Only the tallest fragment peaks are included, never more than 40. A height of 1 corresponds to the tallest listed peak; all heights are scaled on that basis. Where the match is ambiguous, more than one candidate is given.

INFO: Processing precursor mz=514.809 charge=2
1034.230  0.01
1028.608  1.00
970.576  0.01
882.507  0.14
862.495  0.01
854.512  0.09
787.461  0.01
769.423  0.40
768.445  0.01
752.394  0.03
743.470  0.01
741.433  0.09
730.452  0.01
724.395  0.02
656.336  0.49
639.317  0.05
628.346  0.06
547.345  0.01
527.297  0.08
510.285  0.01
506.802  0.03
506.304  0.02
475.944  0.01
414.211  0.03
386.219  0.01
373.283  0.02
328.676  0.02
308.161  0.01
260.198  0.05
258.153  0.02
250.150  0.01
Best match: RQ(deam)GALELIK (confidence 0.99)
Modified residues: deamidation on Q2
Formula: C45H81N13O14
Calculated mass: 1027.6026 Da
Explained intensity: 92%
Cleavages seen: 6 of 8
Protein: Complement C3 (C3, P01024)
Position in protein: 1042-1050
Species: Homo sapiens
Precursor neutral mass: 1027.603 Da
Order not shown by the fragments: R1-Q2, G3-A4
Fragment matches: 260.198 y_2+; 328.676 b_6++; 373.283 y_3+; 386.219 a_4+; 414.211 b_4+; 527.297 b_5+; 628.346 a_6+; 639.317 b_6-NH3+; 656.336 b_6+; 741.433 a_7+; 743.470 y_7+; 752.394 b_7-NH3+; 769.423 b_7+; 854.512 a_8+; 882.507 b_8+; 1028.608 parent+

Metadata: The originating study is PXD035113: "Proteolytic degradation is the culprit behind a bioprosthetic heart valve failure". Source species: Homo sapiens. enzyme=trypsin. Acquired on maXis.